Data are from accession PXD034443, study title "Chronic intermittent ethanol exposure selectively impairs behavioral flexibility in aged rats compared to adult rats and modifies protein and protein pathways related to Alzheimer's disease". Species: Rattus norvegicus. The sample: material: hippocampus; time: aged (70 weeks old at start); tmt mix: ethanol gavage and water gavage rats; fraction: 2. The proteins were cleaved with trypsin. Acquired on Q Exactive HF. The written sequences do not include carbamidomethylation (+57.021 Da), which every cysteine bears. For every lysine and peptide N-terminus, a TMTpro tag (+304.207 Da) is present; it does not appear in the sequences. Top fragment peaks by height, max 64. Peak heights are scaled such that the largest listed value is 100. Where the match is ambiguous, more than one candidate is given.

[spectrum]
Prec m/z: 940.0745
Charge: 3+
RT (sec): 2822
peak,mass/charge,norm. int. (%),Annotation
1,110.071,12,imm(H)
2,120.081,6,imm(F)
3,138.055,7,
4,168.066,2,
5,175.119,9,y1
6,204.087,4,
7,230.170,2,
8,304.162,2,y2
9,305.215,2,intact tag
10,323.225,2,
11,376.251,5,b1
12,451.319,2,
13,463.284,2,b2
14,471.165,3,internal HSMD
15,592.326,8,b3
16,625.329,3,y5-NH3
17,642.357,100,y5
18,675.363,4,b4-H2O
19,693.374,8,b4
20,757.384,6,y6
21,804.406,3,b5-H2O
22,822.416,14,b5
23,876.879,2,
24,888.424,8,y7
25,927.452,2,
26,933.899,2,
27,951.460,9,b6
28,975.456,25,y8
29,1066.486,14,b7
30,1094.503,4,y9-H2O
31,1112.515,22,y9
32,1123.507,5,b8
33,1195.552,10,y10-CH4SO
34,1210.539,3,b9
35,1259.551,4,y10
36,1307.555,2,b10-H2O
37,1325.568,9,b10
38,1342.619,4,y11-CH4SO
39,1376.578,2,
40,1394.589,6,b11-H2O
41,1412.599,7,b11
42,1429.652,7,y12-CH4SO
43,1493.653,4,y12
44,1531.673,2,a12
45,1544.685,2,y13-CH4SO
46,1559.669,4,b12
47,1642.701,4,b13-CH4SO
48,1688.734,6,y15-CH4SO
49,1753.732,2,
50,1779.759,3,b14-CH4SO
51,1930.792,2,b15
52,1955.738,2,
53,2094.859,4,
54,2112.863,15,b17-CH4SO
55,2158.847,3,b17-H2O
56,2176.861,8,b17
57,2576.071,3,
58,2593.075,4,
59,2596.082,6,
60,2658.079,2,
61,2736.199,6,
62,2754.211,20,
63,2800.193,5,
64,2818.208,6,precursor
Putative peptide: ASETEEN[+0.9840]GSDSFM[+15.9949]HSMDPQLER
Confidence: 0.99
Next best: -
Modifications: deamidation on N7 and oxidation on M13
Theoretical neutral mass: 2817.2030 Da
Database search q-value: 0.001
Taxon: Rattus norvegicus
Neutral mass: 2817.202 Da